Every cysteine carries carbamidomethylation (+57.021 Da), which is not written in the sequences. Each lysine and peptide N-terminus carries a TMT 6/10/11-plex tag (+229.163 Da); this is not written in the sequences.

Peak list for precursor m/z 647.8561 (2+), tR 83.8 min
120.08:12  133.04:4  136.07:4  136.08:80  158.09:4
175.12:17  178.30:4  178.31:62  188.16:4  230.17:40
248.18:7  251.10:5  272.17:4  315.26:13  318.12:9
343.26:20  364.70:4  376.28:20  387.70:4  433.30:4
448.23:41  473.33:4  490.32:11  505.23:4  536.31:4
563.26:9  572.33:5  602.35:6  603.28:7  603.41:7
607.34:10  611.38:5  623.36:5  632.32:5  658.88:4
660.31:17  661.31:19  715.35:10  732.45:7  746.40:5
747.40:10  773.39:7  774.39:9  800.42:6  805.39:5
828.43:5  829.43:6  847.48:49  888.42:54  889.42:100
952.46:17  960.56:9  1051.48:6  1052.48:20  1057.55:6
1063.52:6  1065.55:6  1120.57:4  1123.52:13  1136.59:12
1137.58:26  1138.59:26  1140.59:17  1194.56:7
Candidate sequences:
1. LFIEDICR, probability 99%
PTMs: only the fixed ones
Calculated mass: 1293.6954 Da
Precursor mass error: +1.7 ppm
Matched intensity: 30%
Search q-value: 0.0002
Precursor neutral mass: 1293.698 Da
Residues the ladder does not order: none
Peaks accounted for:
* 120.08 = Imm-F
* 133.04 = Imm-C(cam)
* 158.09 = y1-NH3
* 175.12 = y1
* 230.17 = intact tag
* 315.26 = a1
* 318.12 = y2-NH3
* 343.26 = b1
* 448.23 = y3
* 490.32 = b2
* 505.23 = int FIED
* 563.26 = y4
* 603.41 = b3
* 732.45 = b4
* 805.39 = y6
* 847.48 = b5
* 952.46 = y7
* 960.56 = b6

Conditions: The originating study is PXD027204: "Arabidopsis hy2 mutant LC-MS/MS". In terms of species, the sample is from Arabidopsis thaliana. Sample conditions: strain: Col-4; material: seedlings; genotype: wild type; medium: half-strength Murashige and Skoog, 1% sucrose, agar; fraction: 5. Proteins were proteolysed with trypsin. The instrument was Orbitrap Fusion Lumos, and the fragmentation method was HCD.